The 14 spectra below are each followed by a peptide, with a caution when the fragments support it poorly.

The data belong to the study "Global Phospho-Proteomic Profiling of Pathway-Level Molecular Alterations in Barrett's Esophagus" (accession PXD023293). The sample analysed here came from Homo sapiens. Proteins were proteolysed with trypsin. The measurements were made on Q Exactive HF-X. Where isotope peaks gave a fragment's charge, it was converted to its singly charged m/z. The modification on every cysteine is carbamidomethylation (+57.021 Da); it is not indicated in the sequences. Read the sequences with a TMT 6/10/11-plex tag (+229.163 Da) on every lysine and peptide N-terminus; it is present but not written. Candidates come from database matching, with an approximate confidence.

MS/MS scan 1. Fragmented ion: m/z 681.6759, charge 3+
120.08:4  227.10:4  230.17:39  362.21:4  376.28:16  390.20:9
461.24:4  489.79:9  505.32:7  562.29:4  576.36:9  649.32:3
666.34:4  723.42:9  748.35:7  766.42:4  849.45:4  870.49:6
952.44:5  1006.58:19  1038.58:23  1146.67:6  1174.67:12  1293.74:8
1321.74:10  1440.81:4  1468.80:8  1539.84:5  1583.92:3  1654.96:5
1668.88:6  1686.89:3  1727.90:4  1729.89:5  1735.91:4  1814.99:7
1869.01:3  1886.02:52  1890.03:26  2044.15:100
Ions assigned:
| m/z | ion |
|---|---|
| 376.28 | y(1) |
| 766.42 | y(5) |
| 390.20 | b(1) |
| 748.35 | b(5) |
| 952.44 | b(7) |
| 362.21 | a(1) |
| 120.08 | Imm-F |
| 230.17 | cleaved tag |
Assignment: CGSVDFGPEVTSSDK (90%)
Cleavages seen: 5 of 14
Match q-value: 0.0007
Organism: Homo sapiens

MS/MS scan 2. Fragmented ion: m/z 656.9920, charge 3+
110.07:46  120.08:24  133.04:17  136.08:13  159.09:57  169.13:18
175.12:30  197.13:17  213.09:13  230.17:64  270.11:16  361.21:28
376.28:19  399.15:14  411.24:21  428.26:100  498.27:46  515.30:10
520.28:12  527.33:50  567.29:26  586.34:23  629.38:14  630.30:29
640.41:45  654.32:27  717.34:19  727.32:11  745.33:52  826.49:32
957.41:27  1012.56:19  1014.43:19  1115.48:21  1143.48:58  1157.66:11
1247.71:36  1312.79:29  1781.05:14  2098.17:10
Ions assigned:
| m/z | ion |
|---|---|
| 175.12 | y(1) |
| 428.26 | y(4) |
| 527.33 | y(5) |
| 640.41 | y(6) |
| 826.49 | y(7) |
| 1012.56 | y(9) |
| 361.21 | b(1) |
| 498.27 | b(2) |
| 745.33 | b(4) |
| 957.41 | b(6) |
| 1014.43 | b(7) |
| 1143.48 | b(8) |
| 411.24 | y(4)-NH3 |
| 727.32 | b(4)-H2O |
| 630.30 | a(3) |
| 717.34 | a(4) |
| 1115.48 | a(8) |
| 169.13 | internal VP-CO |
| 197.13 | internal VP |
| 213.09 | internal PD |
| 270.11 | internal PDG |
| 399.15 | internal PDGE |
| 110.07 | Imm-H |
| 133.04 | Imm-C(cam) |
| 159.09 | Imm-W |
| 230.17 | cleaved tag |
Assignment: MHCSPDGEWLVPVGR (99%)
Cleavages seen: 10 of 14
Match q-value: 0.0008
Organism: Homo sapiens

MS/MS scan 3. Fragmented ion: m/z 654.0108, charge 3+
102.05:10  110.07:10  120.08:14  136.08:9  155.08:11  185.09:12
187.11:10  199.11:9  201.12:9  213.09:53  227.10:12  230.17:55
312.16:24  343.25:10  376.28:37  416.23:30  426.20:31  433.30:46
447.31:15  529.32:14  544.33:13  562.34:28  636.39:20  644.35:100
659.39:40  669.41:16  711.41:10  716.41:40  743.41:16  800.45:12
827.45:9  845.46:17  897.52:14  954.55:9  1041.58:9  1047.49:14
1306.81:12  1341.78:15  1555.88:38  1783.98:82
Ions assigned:
| m/z | ion |
|---|---|
| 1047.49 | y(9) |
| 343.25 | b(1) |
| 800.45 | b(6) |
| 711.41 | b(5)-H2O |
| 102.05 | Imm-E |
| 230.17 | cleaved tag |
Assignment: LPMASALPEALCSQSR (60%); AGWIGGCPGSQPDAK with an M+1 precursor (10%)
Different peptides fit this precursor.

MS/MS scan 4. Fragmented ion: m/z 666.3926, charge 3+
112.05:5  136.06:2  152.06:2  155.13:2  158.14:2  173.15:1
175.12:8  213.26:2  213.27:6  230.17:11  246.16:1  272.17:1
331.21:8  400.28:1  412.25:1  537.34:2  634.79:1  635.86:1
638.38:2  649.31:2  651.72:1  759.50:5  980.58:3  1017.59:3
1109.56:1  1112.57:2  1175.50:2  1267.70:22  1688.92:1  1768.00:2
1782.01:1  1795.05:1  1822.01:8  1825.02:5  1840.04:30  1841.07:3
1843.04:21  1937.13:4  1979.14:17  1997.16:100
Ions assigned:
| m/z | ion |
|---|---|
| 175.12 | y(1) |
| 759.50 | y(4) |
| 1017.59 | y(6) |
| 980.58 | b(4) |
| 1997.16 | precursor |
| 230.17 | cleaved tag |
Assignment: TKYEEEINKR (90%)
Cleavages seen: 3 of 9
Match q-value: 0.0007
Organism: Homo sapiens

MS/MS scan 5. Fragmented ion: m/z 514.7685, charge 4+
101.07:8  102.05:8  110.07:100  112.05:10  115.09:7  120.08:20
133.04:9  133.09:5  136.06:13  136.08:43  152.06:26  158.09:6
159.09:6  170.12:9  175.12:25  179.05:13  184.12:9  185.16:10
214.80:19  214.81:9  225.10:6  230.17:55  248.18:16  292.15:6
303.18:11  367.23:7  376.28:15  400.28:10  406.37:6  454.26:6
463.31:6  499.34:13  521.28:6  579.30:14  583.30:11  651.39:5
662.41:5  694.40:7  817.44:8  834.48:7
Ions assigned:
| m/z | ion |
|---|---|
| 175.12 | y(1) |
| 521.28 | y(4) |
| 834.48 | y(7) |
| 367.23 | b(1) |
| 184.12 | b(1)++ |
| 454.26 | b(2) |
| 583.30 | b(3) |
| 292.15 | b(3)++ |
| 158.09 | y(1)-NH3 |
| 225.10 | internal HS |
| 101.07 | Imm-Q |
| 102.05 | Imm-E |
| 110.07 | Imm-H |
| 120.08 | Imm-F |
| 136.08 | Imm-Y |
| 230.17 | cleaved tag |
Assignment: HSEYNPQHSLLAQFR (90%)
Cleavages seen: 6 of 14
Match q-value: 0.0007
Organism: Homo sapiens

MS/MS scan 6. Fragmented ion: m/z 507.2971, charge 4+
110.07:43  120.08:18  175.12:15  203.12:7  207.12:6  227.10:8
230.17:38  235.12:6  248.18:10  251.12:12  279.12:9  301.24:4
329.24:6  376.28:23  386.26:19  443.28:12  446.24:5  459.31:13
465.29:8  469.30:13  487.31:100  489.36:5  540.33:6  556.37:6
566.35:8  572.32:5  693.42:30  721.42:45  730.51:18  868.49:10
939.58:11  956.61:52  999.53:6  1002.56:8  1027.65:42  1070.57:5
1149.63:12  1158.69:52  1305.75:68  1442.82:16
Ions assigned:
| m/z | ion |
|---|---|
| 175.12 | y(1) |
| 730.51 | y(4) |
| 956.61 | y(6) |
| 1027.65 | y(7) |
| 1158.69 | y(8) |
| 1305.75 | y(9) |
| 1442.82 | y(10) |
| 329.24 | b(1) |
| 386.26 | b(2) |
| 487.31 | b(3) |
| 721.42 | b(5) |
| 868.49 | b(6) |
| 999.53 | b(7) |
| 1070.57 | b(8) |
| 939.58 | y(6)-NH3 |
| 469.30 | b(3)-H2O |
| 566.35 | b(4)-H2O |
| 301.24 | a(1) |
| 459.31 | a(3) |
| 693.42 | a(5) |
| 207.12 | internal PH-CO |
| 227.10 | internal PE |
| 235.12 | internal PH |
| 251.12 | internal FM-CO |
| 279.12 | internal FM |
| 110.07 | Imm-H |
| 120.08 | Imm-F |
| 230.17 | cleaved tag |
Assignment: VGTPHFMAPEVVKR (99%)
Cleavages seen: 10 of 13
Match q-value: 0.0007
Organism: Homo sapiens

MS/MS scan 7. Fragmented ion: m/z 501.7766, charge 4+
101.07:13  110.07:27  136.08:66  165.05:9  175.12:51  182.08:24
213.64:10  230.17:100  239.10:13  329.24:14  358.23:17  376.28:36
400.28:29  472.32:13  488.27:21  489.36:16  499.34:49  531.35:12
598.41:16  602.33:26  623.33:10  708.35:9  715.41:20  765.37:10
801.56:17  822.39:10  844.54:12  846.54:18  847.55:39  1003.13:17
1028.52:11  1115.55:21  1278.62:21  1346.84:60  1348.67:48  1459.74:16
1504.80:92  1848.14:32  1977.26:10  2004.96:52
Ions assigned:
| m/z | ion |
|---|---|
| 175.12 | y(1) |
| 1028.52 | y(9) |
| 1115.55 | y(10) |
| 1278.62 | y(11) |
| 329.24 | b(1) |
| 400.28 | b(2) |
| 499.34 | b(3) |
| 598.41 | b(4) |
| 101.07 | Imm-Q |
| 136.08 | Imm-Y |
| 230.17 | cleaved tag |
Assignment: VAVVQYSGTGQQRPER (99%)
Cleavages seen: 8 of 15
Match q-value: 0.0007
Organism: Homo sapiens

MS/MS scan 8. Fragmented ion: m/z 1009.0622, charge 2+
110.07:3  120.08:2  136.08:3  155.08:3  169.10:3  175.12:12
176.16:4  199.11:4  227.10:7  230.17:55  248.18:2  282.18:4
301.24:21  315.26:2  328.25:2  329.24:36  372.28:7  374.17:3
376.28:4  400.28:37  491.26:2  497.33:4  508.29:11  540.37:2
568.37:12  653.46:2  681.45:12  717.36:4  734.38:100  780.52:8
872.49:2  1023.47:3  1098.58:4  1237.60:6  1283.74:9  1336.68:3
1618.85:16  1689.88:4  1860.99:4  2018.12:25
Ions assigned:
| m/z | ion |
|---|---|
| 175.12 | y(1) |
| 508.29 | y(4) |
| 734.38 | y(6) |
| 1023.47 | y(9) |
| 1237.60 | y(11) |
| 1336.68 | y(12) |
| 329.24 | b(1) |
| 400.28 | b(2) |
| 497.33 | b(3) |
| 568.37 | b(4) |
| 681.45 | b(5) |
| 780.52 | b(6) |
| 1283.74 | b(11) |
| 491.26 | y(4)-NH3 |
| 717.36 | y(6)-NH3 |
| 301.24 | a(1) |
| 372.28 | a(2) |
| 540.37 | a(4) |
| 653.46 | a(5) |
| 169.10 | internal AP |
| 199.11 | internal PE-CO |
| 227.10 | internal PE |
| 282.18 | internal PAL |
| 374.17 | internal PEF |
| 120.08 | Imm-F |
| 230.17 | cleaved tag |
Assignment: VAPALVTLSSDPEFSVR (99%)
Cleavages seen: 10 of 16
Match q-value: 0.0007
Organism: Homo sapiens

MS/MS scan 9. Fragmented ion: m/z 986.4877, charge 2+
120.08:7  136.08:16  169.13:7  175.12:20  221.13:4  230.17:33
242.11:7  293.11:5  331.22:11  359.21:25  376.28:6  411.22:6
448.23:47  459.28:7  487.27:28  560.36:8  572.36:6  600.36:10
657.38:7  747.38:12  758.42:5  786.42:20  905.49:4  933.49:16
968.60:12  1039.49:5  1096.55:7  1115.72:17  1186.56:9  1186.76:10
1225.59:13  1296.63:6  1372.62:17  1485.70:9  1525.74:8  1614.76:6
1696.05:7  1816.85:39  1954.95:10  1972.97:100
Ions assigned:
| m/z | ion |
|---|---|
| 175.12 | y(1) |
| 448.23 | y(3) |
| 747.38 | y(6) |
| 1039.49 | y(8) |
| 1186.56 | y(9) |
| 1372.62 | y(11) |
| 1485.70 | y(12) |
| 359.21 | b(1) |
| 487.27 | b(2) |
| 600.36 | b(3) |
| 657.38 | b(4) |
| 786.42 | b(5) |
| 933.49 | b(6) |
| 1096.55 | b(7) |
| 1225.59 | b(8) |
| 1296.63 | b(9) |
| 331.22 | a(1) |
| 459.28 | a(2) |
| 572.36 | a(3) |
| 758.42 | a(5) |
| 905.49 | a(6) |
| 293.11 | internal YE |
| 120.08 | Imm-F |
| 136.08 | Imm-Y |
| 230.17 | cleaved tag |
Assignment: EQLGEFYEALDCLR (99%)
Cleavages seen: 11 of 13
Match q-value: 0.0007
Organism: Homo sapiens

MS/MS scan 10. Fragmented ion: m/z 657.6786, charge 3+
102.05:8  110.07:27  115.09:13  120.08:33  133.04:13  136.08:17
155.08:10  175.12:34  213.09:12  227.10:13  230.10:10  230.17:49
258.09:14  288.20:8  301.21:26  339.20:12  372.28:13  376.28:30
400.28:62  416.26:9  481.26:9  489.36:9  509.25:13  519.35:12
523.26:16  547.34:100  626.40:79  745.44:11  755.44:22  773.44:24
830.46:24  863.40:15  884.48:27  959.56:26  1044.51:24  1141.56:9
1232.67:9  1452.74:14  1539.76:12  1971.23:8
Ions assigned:
| m/z | ion |
|---|---|
| 175.12 | y(1) |
| 288.20 | y(2) |
| 416.26 | y(3) |
| 626.40 | y(5) |
| 755.44 | y(6) |
| 884.48 | y(7) |
| 1044.51 | y(8) |
| 1141.56 | y(9) |
| 301.21 | b(1) |
| 400.28 | b(2) |
| 547.34 | b(3) |
| 773.44 | b(5) |
| 830.46 | b(6) |
| 372.28 | a(2) |
| 519.35 | a(3) |
| 745.44 | a(5) |
| 155.08 | internal GP |
| 227.10 | internal PE |
| 230.10 | internal PC-CO |
| 258.09 | internal PC |
| 339.20 | internal PLQ |
| 102.05 | Imm-E |
| 120.08 | Imm-F |
| 133.04 | Imm-C(cam) |
| 230.17 | cleaved tag |
Assignment: AVFPEGPCEEPLQLR (99%)
Cleavages seen: 12 of 14
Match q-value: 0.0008
Organism: Homo sapiens

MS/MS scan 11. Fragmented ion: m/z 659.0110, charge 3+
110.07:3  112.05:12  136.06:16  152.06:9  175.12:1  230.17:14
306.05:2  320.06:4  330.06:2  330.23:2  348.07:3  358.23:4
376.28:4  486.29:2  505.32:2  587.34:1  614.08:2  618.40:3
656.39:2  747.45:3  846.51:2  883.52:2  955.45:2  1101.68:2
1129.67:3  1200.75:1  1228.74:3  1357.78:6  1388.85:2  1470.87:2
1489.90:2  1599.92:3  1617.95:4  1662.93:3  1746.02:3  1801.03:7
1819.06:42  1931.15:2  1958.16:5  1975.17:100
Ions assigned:
| m/z | ion |
|---|---|
| 175.12 | y(1) |
| 955.45 | y(8) |
| 656.39 | b(4) |
| 883.52 | b(6) |
| 110.07 | Imm-H |
| 230.17 | cleaved tag |
Assignment: IQGQLNHSDSSQYIR (90%)
Cleavages seen: 4 of 14
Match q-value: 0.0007
Organism: Homo sapiens

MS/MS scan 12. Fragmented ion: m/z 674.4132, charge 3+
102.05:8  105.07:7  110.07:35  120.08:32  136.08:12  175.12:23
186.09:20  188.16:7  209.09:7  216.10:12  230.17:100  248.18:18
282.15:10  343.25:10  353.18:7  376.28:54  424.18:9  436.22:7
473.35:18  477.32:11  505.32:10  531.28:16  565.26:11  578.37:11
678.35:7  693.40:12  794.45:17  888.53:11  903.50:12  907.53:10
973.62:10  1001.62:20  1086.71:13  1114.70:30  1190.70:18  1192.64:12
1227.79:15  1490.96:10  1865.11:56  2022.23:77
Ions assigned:
| m/z | ion |
|---|---|
| 376.28 | y(1) |
| 505.32 | y(2) |
| 693.40 | y(4) |
| 794.45 | y(5) |
| 907.53 | y(6) |
| 1490.96 | y(9) |
| 531.28 | b(2) |
| 888.53 | b(3) |
| 1001.62 | b(4) |
| 1114.70 | b(5) |
| 1227.79 | b(6) |
| 973.62 | a(4) |
| 1086.71 | a(5) |
| 102.05 | Imm-E |
| 230.17 | cleaved tag |
Assignment: WDKLLLTSTEK (99%)
Cleavages seen: 8 of 10
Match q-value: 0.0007
Organism: Homo sapiens

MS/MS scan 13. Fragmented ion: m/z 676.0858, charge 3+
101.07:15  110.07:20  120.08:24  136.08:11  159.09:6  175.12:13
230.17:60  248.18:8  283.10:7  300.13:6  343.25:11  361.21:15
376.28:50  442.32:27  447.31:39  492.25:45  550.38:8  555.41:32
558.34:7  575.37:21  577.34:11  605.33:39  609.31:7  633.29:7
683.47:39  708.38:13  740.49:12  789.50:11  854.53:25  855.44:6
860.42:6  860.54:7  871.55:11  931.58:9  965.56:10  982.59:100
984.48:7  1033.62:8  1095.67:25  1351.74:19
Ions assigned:
| m/z | ion |
|---|---|
| 376.28 | y(1) |
| 447.31 | y(2) |
| 575.37 | y(3) |
| 789.50 | y(5) |
| 860.54 | y(6) |
| 931.58 | y(7) |
| 343.25 | b(1) |
| 442.32 | b(2) |
| 555.41 | b(3) |
| 683.47 | b(4) |
| 740.49 | b(5) |
| 854.53 | b(6) |
| 982.59 | b(7) |
| 1095.67 | b(8) |
| 558.34 | y(3)-NH3 |
| 965.56 | b(7)-NH3 |
| 300.13 | internal QGN |
| 101.07 | Imm-Q |
| 230.17 | cleaved tag |
Assignment: IVLQGNQLAALTQAK (99%)
Cleavages seen: 13 of 14
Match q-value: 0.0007
Organism: Homo sapiens

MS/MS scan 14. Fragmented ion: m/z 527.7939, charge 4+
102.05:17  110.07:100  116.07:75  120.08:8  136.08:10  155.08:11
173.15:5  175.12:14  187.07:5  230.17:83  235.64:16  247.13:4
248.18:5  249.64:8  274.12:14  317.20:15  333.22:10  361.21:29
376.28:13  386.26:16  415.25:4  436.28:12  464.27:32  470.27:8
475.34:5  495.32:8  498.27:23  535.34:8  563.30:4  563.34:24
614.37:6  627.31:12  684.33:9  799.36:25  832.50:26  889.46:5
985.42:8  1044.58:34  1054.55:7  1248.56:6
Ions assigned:
| m/z | ion |
|---|---|
| 175.12 | y(1) |
| 832.50 | y(4) |
| 1044.58 | y(6) |
| 317.20 | b(1) |
| 464.27 | b(2) |
| 563.34 | b(3) |
| 436.28 | a(2) |
| 535.34 | a(3) |
| 110.07 | Imm-H |
| 120.08 | Imm-F |
| 136.08 | Imm-Y |
| 230.17 | cleaved tag |
Assignment: SFVVSSLDPDHKYR (90%)
Cleavages seen: 6 of 13
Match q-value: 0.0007
Organism: Homo sapiens